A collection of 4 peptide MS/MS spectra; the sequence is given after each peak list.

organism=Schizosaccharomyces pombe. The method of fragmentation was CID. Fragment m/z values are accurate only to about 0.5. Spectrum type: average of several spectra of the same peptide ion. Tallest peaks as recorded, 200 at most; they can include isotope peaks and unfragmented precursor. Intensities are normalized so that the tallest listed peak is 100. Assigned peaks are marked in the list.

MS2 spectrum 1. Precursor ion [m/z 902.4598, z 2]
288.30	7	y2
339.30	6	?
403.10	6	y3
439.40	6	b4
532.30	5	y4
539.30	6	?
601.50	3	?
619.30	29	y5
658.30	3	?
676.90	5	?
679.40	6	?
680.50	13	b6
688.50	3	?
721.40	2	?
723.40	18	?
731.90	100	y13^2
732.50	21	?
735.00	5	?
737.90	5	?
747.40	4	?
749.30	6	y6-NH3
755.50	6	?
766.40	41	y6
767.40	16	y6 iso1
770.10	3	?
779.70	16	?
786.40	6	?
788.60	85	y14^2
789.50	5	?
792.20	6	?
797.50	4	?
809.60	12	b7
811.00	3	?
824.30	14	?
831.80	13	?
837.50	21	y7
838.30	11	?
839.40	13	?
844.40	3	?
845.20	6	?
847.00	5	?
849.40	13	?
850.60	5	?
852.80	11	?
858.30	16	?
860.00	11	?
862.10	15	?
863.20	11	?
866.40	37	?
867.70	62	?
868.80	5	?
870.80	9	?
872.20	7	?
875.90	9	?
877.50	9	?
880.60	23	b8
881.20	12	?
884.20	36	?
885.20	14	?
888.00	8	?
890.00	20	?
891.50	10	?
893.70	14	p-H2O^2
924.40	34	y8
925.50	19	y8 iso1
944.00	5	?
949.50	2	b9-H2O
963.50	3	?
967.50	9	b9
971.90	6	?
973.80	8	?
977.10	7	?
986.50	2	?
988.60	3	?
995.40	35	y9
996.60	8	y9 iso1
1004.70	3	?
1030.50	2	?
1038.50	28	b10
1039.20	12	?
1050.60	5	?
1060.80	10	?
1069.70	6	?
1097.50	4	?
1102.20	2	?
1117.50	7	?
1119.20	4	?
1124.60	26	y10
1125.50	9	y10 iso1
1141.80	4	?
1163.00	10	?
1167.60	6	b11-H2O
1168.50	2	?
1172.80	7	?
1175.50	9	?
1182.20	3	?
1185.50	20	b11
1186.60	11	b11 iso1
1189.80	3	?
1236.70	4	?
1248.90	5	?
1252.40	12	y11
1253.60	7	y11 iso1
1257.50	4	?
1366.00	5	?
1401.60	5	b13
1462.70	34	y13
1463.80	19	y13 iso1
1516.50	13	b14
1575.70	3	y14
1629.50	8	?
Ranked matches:
  VELPLQEASAFSEDLR - 0.99
Mods: none

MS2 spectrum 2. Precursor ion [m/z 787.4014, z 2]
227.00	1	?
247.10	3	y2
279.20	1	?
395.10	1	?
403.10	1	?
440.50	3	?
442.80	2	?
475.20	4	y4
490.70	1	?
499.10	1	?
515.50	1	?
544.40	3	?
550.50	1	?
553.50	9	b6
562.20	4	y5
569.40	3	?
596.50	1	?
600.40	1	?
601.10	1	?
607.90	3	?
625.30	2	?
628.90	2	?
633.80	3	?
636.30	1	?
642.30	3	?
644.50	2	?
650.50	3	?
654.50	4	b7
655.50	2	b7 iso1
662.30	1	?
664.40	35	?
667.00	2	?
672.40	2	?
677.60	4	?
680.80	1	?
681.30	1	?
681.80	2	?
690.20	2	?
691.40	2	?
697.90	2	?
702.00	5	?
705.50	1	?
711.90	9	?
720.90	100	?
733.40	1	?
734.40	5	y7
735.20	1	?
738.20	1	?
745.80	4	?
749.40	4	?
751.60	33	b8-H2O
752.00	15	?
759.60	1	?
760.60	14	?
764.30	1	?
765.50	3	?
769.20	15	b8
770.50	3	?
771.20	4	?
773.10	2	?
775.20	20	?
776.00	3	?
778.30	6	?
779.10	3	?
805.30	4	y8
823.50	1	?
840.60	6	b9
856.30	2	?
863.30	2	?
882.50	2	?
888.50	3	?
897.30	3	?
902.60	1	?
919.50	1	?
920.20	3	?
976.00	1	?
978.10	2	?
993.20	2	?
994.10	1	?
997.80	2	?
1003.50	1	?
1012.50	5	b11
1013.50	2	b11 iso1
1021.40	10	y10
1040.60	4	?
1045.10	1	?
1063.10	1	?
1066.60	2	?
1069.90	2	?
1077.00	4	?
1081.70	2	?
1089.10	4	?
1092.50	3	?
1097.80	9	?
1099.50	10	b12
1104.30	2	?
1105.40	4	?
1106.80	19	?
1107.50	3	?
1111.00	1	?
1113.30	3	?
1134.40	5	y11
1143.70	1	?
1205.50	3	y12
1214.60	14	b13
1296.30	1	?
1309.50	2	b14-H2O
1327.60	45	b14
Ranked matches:
  VGVLAITDAGDSDILD - 0.99
Mods: none

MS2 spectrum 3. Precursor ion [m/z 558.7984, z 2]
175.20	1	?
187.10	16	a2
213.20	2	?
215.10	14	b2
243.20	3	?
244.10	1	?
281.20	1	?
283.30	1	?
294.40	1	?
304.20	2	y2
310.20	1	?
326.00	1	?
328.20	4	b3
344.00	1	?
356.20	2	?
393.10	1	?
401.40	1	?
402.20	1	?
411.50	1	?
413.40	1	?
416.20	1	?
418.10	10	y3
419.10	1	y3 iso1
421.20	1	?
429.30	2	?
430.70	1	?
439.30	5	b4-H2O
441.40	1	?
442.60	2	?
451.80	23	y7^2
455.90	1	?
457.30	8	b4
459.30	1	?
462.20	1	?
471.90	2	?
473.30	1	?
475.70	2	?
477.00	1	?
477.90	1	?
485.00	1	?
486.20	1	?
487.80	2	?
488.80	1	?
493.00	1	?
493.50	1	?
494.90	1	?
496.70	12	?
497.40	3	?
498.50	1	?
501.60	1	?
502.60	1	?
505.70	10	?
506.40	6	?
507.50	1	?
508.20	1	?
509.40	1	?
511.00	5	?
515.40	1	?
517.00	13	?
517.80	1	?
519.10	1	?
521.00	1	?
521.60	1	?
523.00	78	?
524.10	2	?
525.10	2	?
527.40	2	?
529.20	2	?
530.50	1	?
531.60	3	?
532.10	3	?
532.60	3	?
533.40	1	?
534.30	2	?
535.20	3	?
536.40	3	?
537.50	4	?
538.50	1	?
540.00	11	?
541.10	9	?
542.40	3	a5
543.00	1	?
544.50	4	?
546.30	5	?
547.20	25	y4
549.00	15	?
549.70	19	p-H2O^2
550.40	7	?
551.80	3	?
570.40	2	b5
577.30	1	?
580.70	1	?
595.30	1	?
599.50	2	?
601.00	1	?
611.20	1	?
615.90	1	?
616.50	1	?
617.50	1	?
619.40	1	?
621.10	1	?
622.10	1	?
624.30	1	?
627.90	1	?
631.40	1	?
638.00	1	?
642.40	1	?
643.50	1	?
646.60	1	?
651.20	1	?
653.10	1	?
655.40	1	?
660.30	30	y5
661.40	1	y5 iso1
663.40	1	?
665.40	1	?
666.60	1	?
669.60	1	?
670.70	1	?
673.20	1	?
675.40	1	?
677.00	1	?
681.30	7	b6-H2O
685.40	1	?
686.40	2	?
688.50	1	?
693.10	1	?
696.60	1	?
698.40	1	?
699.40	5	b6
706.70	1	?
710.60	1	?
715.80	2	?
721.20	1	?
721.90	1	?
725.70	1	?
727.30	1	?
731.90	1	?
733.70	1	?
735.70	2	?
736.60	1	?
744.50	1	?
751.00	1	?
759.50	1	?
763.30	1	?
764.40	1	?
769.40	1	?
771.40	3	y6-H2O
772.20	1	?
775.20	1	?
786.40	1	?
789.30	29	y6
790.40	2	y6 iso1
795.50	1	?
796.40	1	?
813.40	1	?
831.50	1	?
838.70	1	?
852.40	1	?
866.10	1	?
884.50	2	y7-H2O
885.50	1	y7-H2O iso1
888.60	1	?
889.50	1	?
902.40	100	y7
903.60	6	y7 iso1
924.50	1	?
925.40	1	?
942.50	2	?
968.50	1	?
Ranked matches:
  TILELENER - 0.99
Mods: none

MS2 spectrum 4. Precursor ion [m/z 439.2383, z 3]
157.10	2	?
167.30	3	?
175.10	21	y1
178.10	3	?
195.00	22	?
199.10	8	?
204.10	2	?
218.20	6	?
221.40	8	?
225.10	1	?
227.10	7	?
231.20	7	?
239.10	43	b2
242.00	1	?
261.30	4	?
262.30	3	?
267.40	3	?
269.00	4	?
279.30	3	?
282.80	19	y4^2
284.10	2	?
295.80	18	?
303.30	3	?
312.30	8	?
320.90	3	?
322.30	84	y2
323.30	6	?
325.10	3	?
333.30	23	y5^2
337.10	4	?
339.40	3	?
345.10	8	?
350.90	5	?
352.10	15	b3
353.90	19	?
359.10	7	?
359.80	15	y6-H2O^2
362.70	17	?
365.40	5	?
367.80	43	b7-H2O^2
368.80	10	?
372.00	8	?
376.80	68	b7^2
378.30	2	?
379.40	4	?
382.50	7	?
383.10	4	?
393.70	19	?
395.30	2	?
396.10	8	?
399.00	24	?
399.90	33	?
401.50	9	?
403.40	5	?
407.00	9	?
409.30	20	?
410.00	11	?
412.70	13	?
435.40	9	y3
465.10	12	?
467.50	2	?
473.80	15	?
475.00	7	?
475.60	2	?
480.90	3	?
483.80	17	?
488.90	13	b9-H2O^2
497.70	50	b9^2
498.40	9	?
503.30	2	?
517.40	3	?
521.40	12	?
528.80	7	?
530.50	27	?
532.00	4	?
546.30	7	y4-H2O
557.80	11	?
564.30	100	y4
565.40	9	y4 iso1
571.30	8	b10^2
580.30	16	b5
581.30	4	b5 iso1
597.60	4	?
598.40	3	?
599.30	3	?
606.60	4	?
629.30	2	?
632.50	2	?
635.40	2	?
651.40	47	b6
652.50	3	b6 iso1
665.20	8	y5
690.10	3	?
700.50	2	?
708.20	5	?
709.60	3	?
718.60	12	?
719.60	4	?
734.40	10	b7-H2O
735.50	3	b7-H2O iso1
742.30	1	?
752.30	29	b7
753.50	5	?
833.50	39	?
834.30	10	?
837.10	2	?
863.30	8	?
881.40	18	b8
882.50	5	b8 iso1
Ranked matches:
  THILDATEIFR - 0.99
Mods: none